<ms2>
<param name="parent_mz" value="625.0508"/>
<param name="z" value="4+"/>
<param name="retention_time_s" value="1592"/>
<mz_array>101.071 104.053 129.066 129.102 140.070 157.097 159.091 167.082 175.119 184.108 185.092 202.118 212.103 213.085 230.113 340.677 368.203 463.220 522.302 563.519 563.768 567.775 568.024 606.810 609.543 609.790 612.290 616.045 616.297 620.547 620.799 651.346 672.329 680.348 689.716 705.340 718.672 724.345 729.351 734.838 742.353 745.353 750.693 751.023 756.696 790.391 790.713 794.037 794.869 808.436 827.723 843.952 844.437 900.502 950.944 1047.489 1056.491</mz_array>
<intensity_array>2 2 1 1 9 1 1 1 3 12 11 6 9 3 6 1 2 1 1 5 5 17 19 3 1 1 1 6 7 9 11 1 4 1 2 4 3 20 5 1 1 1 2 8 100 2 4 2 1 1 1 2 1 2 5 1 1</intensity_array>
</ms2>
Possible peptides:
1. QTPGGRPTNMNMNQYREFLSR (99%)
PTMs: none
Chemical formula: C104H165N35O33S2
Theoretical neutral mass: 2496.1750 Da
Precursor mass error: -0.4 ppm
Cleavages seen: 11 of 20
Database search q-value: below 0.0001
From protein: PA14 domain-containing protein (Amuc_1246, B2URI6)
Protein positions: 159-179
Precursor neutral mass: 2496.174 Da
Order not fixed by the main ion series: Q1-T2, G5-R6, P7-N9, N13-R16, F18-S20
Marked peaks: 101.071 -> a(1), 104.053 -> immonium M, 175.119 -> y(1), 202.118 -> a(2), 212.103 -> b(2)-H2O, 213.085 -> b(2)-NH3, 230.113 -> b(2), 368.203 -> internal PGGR, 522.302 -> y(4), 567.775 -> y(19)++++, 568.024 -> y(19)++++ iso1, 606.810 -> y(9)++, 620.547 -> precursor-H2O++++, 620.799 -> precursor-NH3++++, 651.346 -> y(5), 672.329 -> y(10)++, 705.340 -> y(17)+++, 724.345 -> y(18)+++, 729.351 -> y(11)++, 756.696 -> y(19)+++, 794.869 -> y(12)++, 950.944 -> y(15)++

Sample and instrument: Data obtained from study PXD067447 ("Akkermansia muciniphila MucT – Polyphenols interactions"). Species: Akkermansia muciniphila ATCC BAA-835. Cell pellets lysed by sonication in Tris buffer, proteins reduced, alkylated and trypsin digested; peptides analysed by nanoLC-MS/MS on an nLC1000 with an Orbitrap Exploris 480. Sample conditions: strain: MucT (ATCC BAA-835); material: cells; medium: basal medium; treatment: vehicle control; time: 21 h. Proteins were subjected to digestion with trypsin. MS/MS on Orbitrap Exploris 480, fragmentation by HCD.